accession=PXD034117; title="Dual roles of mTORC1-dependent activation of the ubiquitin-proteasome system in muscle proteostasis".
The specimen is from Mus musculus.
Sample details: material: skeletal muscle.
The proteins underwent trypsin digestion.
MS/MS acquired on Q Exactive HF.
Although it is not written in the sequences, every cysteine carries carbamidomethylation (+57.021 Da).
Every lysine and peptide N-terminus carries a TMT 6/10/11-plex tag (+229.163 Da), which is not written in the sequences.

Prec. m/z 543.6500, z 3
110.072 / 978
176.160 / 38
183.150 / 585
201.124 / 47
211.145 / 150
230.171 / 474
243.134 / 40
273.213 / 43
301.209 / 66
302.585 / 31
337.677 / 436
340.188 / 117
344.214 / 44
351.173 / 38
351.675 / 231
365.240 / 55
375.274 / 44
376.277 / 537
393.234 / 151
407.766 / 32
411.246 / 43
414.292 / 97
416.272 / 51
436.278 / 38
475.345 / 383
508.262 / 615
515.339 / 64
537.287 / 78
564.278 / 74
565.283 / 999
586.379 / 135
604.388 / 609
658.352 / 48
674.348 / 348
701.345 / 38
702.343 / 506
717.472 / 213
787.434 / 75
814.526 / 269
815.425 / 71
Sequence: YDGHLPIEVK
Probability: 0.90
Error: -3.5 ppm
Matched intensity: 86%
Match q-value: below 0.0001
Protein match: Nicotinamide phosphoribosyltransferase (Nampt, Q99KQ4)
Position in protein: 108-117
Observed mass: 1627.928 Da
Peak assignments: 565.283 -> b3, 110.072 -> H immonium, 508.262 -> b2, 604.388 -> y3, 183.150 -> int. LP-CO, 376.277 -> y1, 702.343 -> b4, 230.171 -> intact tag, 475.345 -> y2, 674.348 -> a4, 814.526 -> y5, 351.675 -> b4²⁺, 717.472 -> y4, 393.234 -> b1, 211.145 -> int. LP, 586.379 -> y3-H2O, 340.188 -> int. PIE, 537.287 -> a3, 787.434 -> a5, 815.425 -> b5, 365.240 -> a1, 243.134 -> int. IE, 407.766 -> y5²⁺